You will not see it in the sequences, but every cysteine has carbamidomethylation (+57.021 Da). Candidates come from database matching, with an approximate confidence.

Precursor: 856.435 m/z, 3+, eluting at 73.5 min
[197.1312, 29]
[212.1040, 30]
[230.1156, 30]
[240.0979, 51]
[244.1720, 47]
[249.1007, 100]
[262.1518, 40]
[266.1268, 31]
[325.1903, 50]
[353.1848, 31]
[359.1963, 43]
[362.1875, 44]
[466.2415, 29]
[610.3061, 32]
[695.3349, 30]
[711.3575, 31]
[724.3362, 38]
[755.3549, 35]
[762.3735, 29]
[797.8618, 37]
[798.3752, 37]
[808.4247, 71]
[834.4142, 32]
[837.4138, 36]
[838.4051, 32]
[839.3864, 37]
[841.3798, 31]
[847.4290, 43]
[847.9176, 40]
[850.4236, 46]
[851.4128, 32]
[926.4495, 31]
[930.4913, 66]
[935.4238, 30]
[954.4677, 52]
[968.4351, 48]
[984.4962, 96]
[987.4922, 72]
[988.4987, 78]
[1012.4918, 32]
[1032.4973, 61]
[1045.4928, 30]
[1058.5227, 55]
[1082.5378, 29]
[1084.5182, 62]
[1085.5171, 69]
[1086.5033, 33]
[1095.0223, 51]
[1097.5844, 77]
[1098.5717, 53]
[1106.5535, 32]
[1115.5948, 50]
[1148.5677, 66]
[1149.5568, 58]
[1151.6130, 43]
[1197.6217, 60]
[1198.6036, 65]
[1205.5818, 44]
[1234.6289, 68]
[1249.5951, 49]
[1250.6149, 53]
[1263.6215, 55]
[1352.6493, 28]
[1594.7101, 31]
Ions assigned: 262.15 [y2+], 610.31 [y5+], 724.34 [y6+], 837.41 [y7+], 984.50 [y8+], 1097.58 [y9+], 1234.63 [y10+], 808.42 [y14++], 1045.49 [y18++], 1095.02 [y19++], 266.13 [b2+], 1086.50 [y19-NH3++], 249.10 [b2-NH3+], 362.19 [b3-NH3+], 850.42 [precursor-H2O+++]
Best hit: QHIVNDMNPGNLHLFINAYNSR
Estimated confidence: 99%
Next best: none close
Modified residues: none | Share of listed intensity explained: 27% | Cleavages seen: 11 of 21 | Neutral mass: 2566.283 Da | Residues the ladder does not order: Q1-H2, N5-N8, P9-L12, A18-N20, S21-R22

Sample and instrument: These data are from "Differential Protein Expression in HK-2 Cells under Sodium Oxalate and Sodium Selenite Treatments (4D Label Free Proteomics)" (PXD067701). The analysed material came from Homo sapiens. Recorded for this sample: strain: HK-2; material: cells. The digest was prepared with trypsin. Fragmentation: HCD; instrument: Q Exactive.